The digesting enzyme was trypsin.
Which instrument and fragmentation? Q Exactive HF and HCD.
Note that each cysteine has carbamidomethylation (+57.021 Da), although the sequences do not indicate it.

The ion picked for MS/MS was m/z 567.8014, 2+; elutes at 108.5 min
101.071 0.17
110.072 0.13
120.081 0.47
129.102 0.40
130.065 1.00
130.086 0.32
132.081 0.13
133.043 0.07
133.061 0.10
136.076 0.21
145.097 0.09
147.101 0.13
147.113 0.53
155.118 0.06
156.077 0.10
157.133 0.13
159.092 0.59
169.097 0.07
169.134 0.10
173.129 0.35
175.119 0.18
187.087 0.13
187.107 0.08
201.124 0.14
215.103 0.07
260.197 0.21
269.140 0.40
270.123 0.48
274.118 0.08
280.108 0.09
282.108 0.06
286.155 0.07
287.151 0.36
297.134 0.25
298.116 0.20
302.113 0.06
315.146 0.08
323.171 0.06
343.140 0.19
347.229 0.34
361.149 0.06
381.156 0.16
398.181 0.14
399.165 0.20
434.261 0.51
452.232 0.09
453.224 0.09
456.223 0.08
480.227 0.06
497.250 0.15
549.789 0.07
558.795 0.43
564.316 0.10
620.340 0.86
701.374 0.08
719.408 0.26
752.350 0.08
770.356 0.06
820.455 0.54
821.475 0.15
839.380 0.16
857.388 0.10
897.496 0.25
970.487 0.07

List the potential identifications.
QWTVWSSLK [near certain]

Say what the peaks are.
{"101.07": "a1", "129.10": "y1-H2O", "130.09": "y1-NH3", "147.11": "y1", "159.09": "imm W", "173.13": "internal TV-CO", "201.12": "internal TV", "260.20": "y2", "274.12": "internal WS", "286.16": "internal VW", "287.15": "a2", "297.13": "b2-H2O", "298.12": "b2-NH3", "315.15": "b2", "343.14": "internal WSS-H2O", "347.23": "y3", "361.15": "internal WSS", "398.18": "b3-H2O", "399.17": "b3-NH3", "434.26": "y4", "497.25": "b4-H2O", "558.80": "precursor-H2O 2+", "620.34": "y5", "719.41": "y6", "770.36": "b6-H2O", "820.46": "y7", "857.39": "b7-H2O"}